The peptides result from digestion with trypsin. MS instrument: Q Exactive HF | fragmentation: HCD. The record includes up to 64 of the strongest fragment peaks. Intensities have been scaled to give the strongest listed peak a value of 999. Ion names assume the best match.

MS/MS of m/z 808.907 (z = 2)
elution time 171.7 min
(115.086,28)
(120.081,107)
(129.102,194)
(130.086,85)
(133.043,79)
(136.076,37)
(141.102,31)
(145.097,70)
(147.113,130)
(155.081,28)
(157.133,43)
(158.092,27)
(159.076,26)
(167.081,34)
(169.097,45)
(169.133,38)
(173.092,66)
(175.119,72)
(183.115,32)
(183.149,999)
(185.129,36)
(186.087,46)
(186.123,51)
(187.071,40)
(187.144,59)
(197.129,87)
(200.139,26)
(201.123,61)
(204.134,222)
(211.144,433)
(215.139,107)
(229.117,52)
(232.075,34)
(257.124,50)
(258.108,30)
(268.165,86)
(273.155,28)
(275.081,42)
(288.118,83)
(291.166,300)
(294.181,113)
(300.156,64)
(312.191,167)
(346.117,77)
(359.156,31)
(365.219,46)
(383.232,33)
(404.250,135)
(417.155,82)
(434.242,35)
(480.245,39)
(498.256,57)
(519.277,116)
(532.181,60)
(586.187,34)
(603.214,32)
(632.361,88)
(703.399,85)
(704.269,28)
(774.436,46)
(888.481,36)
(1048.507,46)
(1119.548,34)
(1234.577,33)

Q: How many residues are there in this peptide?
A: Number of residues: 16.

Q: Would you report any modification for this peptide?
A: Yes, the peptide carries carbamidomethylation on C7.

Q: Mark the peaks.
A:
147.113,y1
204.134,y2
291.166,y3
404.250,y4
519.277,y5
632.361,y6
703.399,y7
774.436,y8
888.481,y9
1048.507,y10
1119.548,y11
1234.577,y12
211.144,b2
312.191,b3
383.232,b4
498.256,b5
129.102,y1-H2O
130.086,y1-NH3
186.123,y2-H2O
273.155,y3-H2O
294.181,b3-H2O
365.219,b4-H2O
480.245,b5-H2O
183.149,a2
145.097,int. TA-CO
155.081,int. TA-H2O
157.133,int. AL-CO
158.092,int. NA-CO
159.076,int. AD-CO
173.092,int. TA
185.129,int. AL
186.087,int. NA
187.071,int. AD
187.144,int. LT-CO
197.129,int. LT-H2O
201.123,int. LS
215.139,int. LT
229.117,int. LD
232.075,int. AC(cam)
257.124,int. NAA
258.108,int. ADA
275.081,int. C(cam)N
288.118,int. TAD
300.156,int. ALD
346.117,int. AC(cam)N
359.156,int. TADA
417.155,int. AC(cam)NA
133.043,C(cam) immonium

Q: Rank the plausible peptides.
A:
* PLTADAC(cam)NAALDLSGK 0.99

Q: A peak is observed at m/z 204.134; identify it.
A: At m/z 204.134: y2, corresponding to the last 2 residues (GK), charge 1+.

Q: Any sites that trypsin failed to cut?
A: None.